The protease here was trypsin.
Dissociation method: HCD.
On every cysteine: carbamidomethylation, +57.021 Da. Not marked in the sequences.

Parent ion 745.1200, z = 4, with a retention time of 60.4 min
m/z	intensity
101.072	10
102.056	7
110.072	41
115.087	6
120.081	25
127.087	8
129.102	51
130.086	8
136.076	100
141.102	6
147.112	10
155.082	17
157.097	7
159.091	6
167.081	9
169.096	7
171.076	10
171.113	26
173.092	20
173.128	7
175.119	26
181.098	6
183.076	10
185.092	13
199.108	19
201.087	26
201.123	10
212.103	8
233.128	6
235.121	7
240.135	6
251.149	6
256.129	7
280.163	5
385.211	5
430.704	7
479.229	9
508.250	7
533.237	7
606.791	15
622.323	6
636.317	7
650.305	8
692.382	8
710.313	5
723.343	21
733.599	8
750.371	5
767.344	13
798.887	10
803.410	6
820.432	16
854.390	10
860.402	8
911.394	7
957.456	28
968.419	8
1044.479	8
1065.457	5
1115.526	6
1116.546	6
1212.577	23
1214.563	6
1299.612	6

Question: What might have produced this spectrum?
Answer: EAYPTPTKDLHQPSLSPASPHSQGFER - 99%

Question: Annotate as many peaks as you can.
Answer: 101.072 immonium Q, 102.056 a1, 110.072 immonium H, 120.081 immonium F, 136.076 immonium Y, 141.102 internal-PA-CO, 157.097 internal-PS-CO, 167.081 internal-PS-H2O, 169.096 internal-PA, 171.113 internal-PT-CO, 173.092 a2, 173.128 internal-SL-CO, 175.119 y1, 181.098 internal-PT-H2O, 183.076 b2-H2O, 185.092 internal-PS, 199.108 internal-PT, 201.087 b2, 201.123 internal-SL, 235.121 internal-PH, 251.149 internal-LH, 256.129 internal-SPA, 385.211 internal-PSLS, 430.704 y7^2, 479.229 y8^2, 508.250 y4, 606.791 y11^2, 636.317 y5, 650.305 y12^2, 723.343 y6, 750.371 y14^2, 798.887 y15^2, 860.402 y7, 957.456 y8, 1044.479 y9, 1115.526 y10, 1116.546 b10, 1212.577 y11, 1299.612 y12

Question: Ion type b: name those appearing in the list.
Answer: b2 and b10.

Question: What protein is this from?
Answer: Oxysterol-binding protein-related protein 8 (OSBPL8, Q9BZF1), residues 50 to 76.